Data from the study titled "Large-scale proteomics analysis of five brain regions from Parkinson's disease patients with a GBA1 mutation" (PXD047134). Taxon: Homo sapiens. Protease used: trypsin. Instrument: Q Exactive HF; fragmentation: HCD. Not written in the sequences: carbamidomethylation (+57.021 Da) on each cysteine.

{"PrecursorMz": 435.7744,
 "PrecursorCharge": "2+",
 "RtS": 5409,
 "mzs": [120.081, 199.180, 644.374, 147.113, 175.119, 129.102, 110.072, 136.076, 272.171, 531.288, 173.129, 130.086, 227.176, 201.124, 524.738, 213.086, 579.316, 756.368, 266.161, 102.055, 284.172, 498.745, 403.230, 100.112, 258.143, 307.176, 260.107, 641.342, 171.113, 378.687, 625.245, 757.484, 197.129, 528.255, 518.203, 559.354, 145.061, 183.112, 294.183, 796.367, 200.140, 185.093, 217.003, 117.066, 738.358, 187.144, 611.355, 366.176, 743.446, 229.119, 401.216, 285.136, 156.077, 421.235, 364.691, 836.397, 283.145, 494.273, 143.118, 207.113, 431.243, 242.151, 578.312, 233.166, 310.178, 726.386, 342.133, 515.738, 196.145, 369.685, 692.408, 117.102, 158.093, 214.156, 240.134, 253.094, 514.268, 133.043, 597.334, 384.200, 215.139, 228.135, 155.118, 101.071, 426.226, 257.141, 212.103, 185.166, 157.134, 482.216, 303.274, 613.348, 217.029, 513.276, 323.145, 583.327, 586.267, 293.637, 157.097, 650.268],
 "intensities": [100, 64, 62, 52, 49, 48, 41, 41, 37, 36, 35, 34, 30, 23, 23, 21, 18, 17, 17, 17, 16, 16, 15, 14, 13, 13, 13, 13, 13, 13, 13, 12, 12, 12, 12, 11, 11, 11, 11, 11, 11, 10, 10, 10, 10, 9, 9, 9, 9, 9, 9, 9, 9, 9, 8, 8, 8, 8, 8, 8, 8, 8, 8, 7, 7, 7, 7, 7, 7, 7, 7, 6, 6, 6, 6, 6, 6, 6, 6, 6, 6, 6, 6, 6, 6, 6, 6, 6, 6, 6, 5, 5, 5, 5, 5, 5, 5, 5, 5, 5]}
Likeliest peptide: LLIQVER
Posterior probability: 0.90
PTMs: none
Molecular formula: C39H71N11O11
Monoisotopic mass: 869.5335 Da
Mass error: +0.9 ppm
Explained intensity: 21%
Bond coverage: 4 of 6
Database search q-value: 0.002
From protein: Intermembrane lipid transfer protein VPS13A (VPS13A, Q96RL7)
Peak annotations: y1 (175.119) | y3 (403.230) | y4 (531.288) | y5 (644.374) | b2 (227.176) | y1-NH3 (158.093) | y4-H2O (513.276) | y4-NH3 (514.268) | y4-H2O^2 (257.141) | a2 (199.180) | imm Q (101.071) | imm E (102.055)